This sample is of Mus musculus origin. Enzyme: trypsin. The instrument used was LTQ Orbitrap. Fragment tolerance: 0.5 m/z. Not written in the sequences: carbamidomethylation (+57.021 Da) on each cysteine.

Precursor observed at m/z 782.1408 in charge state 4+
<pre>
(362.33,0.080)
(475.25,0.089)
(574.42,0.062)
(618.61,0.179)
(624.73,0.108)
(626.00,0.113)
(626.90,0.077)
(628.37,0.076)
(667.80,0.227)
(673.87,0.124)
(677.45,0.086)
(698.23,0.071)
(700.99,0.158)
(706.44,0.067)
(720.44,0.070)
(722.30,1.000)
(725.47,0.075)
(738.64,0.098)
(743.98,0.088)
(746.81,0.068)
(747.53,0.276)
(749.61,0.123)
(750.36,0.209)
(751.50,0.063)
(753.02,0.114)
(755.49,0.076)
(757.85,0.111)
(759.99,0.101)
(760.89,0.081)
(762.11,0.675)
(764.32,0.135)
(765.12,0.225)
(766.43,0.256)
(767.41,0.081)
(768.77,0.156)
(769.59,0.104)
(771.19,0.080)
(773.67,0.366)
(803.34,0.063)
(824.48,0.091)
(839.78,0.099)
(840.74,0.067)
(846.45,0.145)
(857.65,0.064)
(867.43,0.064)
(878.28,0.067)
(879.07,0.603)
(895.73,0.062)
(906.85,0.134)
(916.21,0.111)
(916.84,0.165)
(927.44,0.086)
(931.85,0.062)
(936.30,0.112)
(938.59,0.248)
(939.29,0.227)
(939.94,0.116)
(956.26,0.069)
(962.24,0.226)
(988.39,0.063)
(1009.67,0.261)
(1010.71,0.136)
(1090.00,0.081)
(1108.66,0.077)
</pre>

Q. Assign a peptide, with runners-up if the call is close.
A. ELHLVEEVSTLPKEEHFVGQM(ox)SLSENK
Conf.: near certain

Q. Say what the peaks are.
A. 1009.67 (b17++ or y9), 938.59 (y16++), 626.00 (b11++ or y16+++), 936.30 (b16++), 738.64 (b13++), 824.48 (y7), 475.25 (b4-H2O or b8++), 677.45 (y6), 1108.66 (y10), 628.37 (y11++), 867.43 (b15++), 574.42 (b5-H2O)